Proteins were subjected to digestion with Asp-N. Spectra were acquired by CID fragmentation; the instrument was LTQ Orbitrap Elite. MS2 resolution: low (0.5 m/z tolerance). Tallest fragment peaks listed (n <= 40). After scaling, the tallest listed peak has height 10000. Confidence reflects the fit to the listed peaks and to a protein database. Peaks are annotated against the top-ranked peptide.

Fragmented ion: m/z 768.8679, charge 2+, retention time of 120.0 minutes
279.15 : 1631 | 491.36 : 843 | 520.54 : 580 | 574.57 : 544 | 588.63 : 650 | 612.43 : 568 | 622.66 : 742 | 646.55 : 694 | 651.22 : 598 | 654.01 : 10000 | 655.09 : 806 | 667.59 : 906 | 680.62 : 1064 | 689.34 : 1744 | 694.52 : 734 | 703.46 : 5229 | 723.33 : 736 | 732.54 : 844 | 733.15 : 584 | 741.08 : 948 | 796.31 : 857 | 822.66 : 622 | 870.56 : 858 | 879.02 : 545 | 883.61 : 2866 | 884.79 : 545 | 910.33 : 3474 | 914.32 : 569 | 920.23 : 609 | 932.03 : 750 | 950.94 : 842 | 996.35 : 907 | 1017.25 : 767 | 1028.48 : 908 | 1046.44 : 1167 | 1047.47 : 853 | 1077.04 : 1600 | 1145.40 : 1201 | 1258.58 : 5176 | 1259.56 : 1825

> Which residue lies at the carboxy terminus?
L/I, that is, leucine or isoleucine.

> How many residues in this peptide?
A total of 12 residues.

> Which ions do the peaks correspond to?
279.15 y2 +FL; 520.54 y4 +KI; 667.59 y5 +F; 796.31 y6 +E; 883.61 y7 +S; 1046.44 y8 +Y; 491.36 b4; 741.08 b6 +YS; 1017.25 b8 +EF; 1145.40 b9 +K; 1258.58 b10 +I; 703.46 b11 2+ +F; 1028.48 y8-H2O; 723.33 b6-H2O; 654.01 y10 2+ or b5; 884.79 y7 M+1; 1047.47 y8 M+1; 1259.56 b10 M+1

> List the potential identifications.
DDPYYSEFKIFL [secure, 99%]

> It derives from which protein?
Uncharacterized protein UNK4.17 (SPAC2E11.17, O14082), residues 362 to 373.

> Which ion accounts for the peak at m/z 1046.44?
mz=1046.44; ion=y8; description=the last 8 residues (YSEFKIFL), charge 1+

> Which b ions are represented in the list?
b4, b6, b8, b9, b10 and b11.